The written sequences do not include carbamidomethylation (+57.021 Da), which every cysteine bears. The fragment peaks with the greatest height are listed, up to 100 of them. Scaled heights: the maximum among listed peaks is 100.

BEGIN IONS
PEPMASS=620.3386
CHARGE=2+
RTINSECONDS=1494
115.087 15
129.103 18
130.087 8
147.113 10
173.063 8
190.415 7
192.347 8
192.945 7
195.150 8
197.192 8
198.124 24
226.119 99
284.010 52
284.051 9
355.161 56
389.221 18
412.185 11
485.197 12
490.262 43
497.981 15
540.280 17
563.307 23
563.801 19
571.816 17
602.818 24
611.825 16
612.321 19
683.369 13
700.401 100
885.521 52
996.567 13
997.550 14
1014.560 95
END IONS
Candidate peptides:
* PQEGKPITNQK | 99%
PTMs: none
Elemental formula: C53H90N16O18
Fragment ions: y1-H2O at 129.103 | y1-NH3 at 130.087 | y1 at 147.113 | a2 at 198.124 | b2 at 226.119 | b3 at 355.161 | y3 at 389.221 | b4 at 412.185 | y4 at 490.262 | b5 at 540.280 | y10-NH3++ at 563.307 | y10++ at 571.816 | parent-NH3++ at 611.825 | parent-NH3++ isotope at 612.321 | y6-NH3 at 683.369 | y6 at 700.401 | y8 at 885.521 | y9 at 1014.560

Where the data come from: The origin of the sample is Homo sapiens. Spectra were acquired by HCD fragmentation.